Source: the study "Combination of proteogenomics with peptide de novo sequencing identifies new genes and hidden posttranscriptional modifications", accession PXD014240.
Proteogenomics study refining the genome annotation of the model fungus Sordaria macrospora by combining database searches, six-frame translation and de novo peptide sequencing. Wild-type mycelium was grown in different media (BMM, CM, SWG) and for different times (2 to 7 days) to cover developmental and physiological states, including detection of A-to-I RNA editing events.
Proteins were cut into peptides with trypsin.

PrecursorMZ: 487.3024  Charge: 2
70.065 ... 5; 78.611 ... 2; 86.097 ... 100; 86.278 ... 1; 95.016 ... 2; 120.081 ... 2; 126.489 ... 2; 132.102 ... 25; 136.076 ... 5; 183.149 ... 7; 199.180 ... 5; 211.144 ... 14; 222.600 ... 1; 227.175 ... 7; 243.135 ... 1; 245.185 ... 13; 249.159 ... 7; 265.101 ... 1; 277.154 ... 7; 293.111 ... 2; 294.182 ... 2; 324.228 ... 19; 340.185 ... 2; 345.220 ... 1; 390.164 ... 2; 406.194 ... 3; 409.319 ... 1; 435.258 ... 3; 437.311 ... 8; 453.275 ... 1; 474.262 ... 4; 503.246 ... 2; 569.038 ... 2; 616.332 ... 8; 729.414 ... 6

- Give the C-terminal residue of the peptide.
  That is leucine or isoleucine (L/I).

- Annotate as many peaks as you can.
  - 70.065: imm P
- 86.097: imm L/I
- 132.102: y1
- 136.076: imm Y
- 183.149: internal PI-CO
- 211.144: internal PI
- 227.175: y2-H2O
- 245.185: y2
- 249.159: a2
- 277.154: b2
- 293.111: internal YE
- 324.228: internal PIL
- 340.185: internal EPI
- 390.164: internal YEP
- 406.194: b3
- 437.311: internal PILL
- 503.246: b4
- 616.332: b5
- 729.414: b6

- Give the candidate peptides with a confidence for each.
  {"LYEPILLL": "confident"}

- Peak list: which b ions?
  b2, b3, b4, b5 and b6.

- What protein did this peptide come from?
  40S ribosomal protein S16 (SMACR_04917, A0A8S8ZN42), residues 47 to 54.